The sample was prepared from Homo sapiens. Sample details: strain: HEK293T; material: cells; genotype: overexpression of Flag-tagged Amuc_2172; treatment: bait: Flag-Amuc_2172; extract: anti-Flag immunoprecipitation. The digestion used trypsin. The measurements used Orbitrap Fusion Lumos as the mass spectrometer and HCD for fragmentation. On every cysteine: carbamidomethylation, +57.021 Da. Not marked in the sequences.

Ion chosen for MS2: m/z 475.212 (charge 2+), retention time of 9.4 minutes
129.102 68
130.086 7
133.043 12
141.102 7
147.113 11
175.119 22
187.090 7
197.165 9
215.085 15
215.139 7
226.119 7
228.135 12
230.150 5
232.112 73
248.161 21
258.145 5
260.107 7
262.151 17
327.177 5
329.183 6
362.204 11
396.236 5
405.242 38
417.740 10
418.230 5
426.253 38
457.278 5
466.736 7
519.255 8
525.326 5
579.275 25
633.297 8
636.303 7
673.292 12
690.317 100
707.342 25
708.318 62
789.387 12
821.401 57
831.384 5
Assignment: CVGNSQER
Chance of being right: 99%
Matched intensity: 33% | Bond coverage: 5 of 7 | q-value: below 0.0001 | Source protein: Melanotransferrin (MELTF, P08582) | Location: 545-552 | Residues the ladder does not order: S5-E7
Annotation: 690.317 is y6+, 232.112 is a2+, 175.119 is y1+, 673.292 is y6-NH3+, 789.387 is y7+, 133.043 is a1+, 519.255 is y4+, 633.297 is y5+, 260.107 is b2+